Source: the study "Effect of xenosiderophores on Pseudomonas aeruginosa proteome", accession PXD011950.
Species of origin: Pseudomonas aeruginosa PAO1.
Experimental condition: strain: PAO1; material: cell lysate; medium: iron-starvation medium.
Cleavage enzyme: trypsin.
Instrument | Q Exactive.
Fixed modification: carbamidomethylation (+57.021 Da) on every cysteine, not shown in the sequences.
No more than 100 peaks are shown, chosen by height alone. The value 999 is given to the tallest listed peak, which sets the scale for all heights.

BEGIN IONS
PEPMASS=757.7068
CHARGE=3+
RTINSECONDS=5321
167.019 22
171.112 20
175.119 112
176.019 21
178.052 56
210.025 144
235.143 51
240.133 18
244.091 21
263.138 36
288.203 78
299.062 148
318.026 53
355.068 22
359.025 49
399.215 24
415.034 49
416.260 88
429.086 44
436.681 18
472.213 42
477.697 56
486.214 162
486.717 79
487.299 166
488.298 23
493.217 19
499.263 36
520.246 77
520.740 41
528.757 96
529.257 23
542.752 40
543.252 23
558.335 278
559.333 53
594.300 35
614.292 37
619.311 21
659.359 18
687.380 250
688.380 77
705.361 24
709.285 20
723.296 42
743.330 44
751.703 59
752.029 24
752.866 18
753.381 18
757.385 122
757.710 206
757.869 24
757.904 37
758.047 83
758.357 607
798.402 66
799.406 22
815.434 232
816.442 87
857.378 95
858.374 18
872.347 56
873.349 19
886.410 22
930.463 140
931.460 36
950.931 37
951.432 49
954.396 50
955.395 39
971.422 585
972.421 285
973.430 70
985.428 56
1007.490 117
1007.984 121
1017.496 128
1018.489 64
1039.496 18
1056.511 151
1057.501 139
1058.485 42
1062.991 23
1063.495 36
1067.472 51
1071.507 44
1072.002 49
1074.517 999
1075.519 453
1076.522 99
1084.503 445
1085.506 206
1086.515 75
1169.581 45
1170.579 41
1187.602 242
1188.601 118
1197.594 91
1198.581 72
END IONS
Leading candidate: VYVHDENNLIGSDQEAAQLR (secure)
Elemental formula: C96H151N29O35; Precursor error: +2.6 ppm; Explained intensity: 70%; Backbone bonds with an ion: 17 of 19; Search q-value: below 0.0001; From protein: LPS-assembly lipoprotein LptE (lptE, Q9HX32); Position in protein: 122-141; Precursor neutral mass: 2270.099 Da
Interpreted peaks:
ion	m/z
internal IG	171.112
y1+	175.119
a2+	235.143
internal EN	244.091
b2+	263.138
y2+	288.203
y7-H2O++	399.215
y3+	416.260
b8-NH3++	477.697
b8++	486.214
b8++ isotope	486.717
y4+	487.299
y4+ isotope	488.298
b4+	499.263
y10-H2O++	528.757
y10-H2O++ isotope	529.257
b9++	542.752
b9++ isotope	543.252
y5+	558.335
y5+ isotope	559.333
y11++	594.300
b5+	614.292
y6+	687.380
y6+ isotope	688.380
b6+	743.330
precursor-H2O+++	751.703
y7-NH3+	798.402
y7-NH3+ isotope	799.406
y7+	815.434
y7+ isotope	816.442
b7+	857.378
y8+	930.463
y8+ isotope	931.460
b8-NH3+	954.396
b8-NH3+ isotope	955.395
b8+	971.422
b8+ isotope	972.421
b8+ 2nd isotope	973.430
y9+	1017.496
y10-H2O+	1056.511
y10-NH3+	1057.501
b9-NH3+	1067.472
y10+	1074.517
y10+ isotope	1075.519
y10+ 2nd isotope	1076.522
b9+	1084.503
b9+ isotope	1085.506
b9+ 2nd isotope	1086.515
y11-H2O+	1169.581
y11-H2O+ isotope	1170.579
y11+	1187.602
y11+ isotope	1188.601
b10+	1197.594